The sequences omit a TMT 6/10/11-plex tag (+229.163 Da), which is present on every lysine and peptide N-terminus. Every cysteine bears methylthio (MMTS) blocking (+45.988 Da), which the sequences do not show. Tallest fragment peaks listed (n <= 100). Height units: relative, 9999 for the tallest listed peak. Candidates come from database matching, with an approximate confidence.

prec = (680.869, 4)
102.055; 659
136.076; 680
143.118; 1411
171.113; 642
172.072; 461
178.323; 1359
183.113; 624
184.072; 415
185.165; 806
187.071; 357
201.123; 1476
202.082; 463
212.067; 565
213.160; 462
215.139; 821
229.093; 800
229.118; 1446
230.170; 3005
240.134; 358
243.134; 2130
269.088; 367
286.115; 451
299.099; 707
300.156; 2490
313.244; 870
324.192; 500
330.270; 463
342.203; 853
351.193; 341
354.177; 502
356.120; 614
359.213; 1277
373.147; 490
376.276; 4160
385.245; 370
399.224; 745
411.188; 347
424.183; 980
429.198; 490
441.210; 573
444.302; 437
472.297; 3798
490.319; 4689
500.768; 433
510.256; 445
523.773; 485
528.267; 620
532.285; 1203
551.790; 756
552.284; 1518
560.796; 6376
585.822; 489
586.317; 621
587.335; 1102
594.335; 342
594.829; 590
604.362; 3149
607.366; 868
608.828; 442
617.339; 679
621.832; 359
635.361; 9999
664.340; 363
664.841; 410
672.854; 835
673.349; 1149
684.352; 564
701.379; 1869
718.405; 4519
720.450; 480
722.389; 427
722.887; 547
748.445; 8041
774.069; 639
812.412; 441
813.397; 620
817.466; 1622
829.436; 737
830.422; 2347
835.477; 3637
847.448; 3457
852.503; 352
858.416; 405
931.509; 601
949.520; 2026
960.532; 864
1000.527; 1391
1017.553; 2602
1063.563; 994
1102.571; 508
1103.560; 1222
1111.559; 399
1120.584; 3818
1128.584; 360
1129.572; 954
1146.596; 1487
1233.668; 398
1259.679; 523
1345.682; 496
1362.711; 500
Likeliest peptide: ELYLSNNGIEVIEGLENNNK
Conf.: 99%
Modifications: only the fixed ones
Monoisotopic mass: 2719.4434 Da
Share of listed intensity explained: 76%
Backbone bonds with an ion: 19 of 19
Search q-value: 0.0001
Organism: Mus musculus
Order taken from the database: none
Annotation: 102.055 is imm(E), 136.076 is imm(Y), 143.118 is int GI-CO, 171.113 is int GI, 172.072 is int NG, 183.113 is int LS-H2O, 184.072 is int SN-H2O, 185.165 is int VI-CO, 187.071 is int EG, 201.123 is int LS, 202.082 is int SN, 213.160 is int VI, 215.139 is int IE-CO, 229.093 is int NN, 229.118 is int EV, 230.170 is whole tag, 243.134 is int IE, 286.115 is int NNG, 300.156 is int GIE, 324.192 is int IEV-H2O, 342.203 is int IEV, 351.193 is y(4)-NH3++, 359.213 is b(1)+, 373.147 is int SNNG, 376.276 is y(1)+, 399.224 is int GIEV, 429.198 is int EGLE, 444.302 is a(2)+, 472.297 is b(2)+, 490.319 is y(2)+, 500.768 is y(7)-NH3++, 587.335 is y(3)-NH3+, 604.362 is y(3)+, 607.366 is a(3)+, 621.832 is y(9)-NH3++, 635.361 is b(3)+, 701.379 is y(4)-NH3+, 718.405 is y(4)+, 720.450 is a(4)+, 748.445 is b(4)+, 817.466 is b(5)-H2O+, 830.422 is y(5)-NH3+, 835.477 is b(5)+, 847.448 is y(5)+, 931.509 is b(6)-H2O+, 949.520 is b(6)+, 960.532 is y(6)+, 1000.527 is y(7)-NH3+, 1017.553 is y(7)+, 1063.563 is b(7)+, 1102.571 is b(8)-H2O+, 1103.560 is b(8)-NH3+, 1120.584 is b(8)+, 1128.584 is y(8)-H2O+, 1129.572 is y(8)-NH3+, 1146.596 is y(8)+, 1233.668 is b(9)+, 1259.679 is y(9)+, 1345.682 is b(10)-NH3+, 1362.711 is b(10)+

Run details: The sample was prepared from Mus musculus. Peptides were generated by digestion with trypsin. The spectra were recorded on Orbitrap Fusion Lumos.